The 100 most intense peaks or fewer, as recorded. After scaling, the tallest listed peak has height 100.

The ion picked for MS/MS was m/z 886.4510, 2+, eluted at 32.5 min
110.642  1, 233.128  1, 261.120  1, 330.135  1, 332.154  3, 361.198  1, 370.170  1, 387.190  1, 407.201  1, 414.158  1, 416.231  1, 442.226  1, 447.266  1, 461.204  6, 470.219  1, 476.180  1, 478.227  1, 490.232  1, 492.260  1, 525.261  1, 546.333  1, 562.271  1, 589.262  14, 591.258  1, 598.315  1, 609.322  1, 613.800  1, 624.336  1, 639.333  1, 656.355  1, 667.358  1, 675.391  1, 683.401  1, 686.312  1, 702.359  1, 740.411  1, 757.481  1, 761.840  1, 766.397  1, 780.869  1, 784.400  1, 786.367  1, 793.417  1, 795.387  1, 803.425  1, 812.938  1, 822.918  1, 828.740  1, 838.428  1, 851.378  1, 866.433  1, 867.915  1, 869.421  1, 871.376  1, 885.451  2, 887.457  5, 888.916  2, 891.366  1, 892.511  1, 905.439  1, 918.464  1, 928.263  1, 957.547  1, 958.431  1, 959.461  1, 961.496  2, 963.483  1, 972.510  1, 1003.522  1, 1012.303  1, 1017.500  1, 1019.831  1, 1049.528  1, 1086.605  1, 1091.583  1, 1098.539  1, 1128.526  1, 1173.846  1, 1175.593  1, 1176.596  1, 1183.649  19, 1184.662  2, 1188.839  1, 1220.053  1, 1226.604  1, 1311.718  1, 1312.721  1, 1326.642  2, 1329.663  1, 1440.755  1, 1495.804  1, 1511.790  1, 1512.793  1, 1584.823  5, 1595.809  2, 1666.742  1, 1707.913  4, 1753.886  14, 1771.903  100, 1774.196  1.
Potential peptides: {"M[Oxidation]LAEQPEAELVVLGEK": 0.90}
Mods: oxidation on M1
Molecular formula: C77H130N18O27S
Calculated mass: 1770.9074 Da
Share of listed intensity explained: 63%
Source protein: ATP synthase subunit gamma (PDIGIT_LOCUS2127, A0A9W4U644)
Residues: 125-140
Species: Periconia digitata
Neutral mass: 1770.887 Da
Fragment matches: a2 at 233.128, int(LAEQ) at 442.226, b4 at 461.204, b5-CH4SO at 525.261, b5 at 589.262, int(PEAELV) at 639.333, y12^2 at 656.355, b6 at 686.312, y7 at 757.481, y15^2 at 812.938, y9 at 957.547, y10 at 1086.605, b10 at 1128.526, y11 at 1183.649, y11+i at 1184.662, y12 at 1311.718, y12+i at 1312.721, b12 at 1326.642, y13 at 1440.755, y14 at 1511.790, y14+i at 1512.793, p at 1771.903

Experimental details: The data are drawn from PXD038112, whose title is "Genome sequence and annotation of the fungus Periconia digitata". The biological source of the sample is Periconia digitata. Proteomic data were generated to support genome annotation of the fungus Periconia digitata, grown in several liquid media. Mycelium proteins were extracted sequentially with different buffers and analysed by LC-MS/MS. The sample: strain: Y3 (CNCM I-4278); material: mycelium. The digesting enzyme was trypsin. Measured on timsTOF Pro.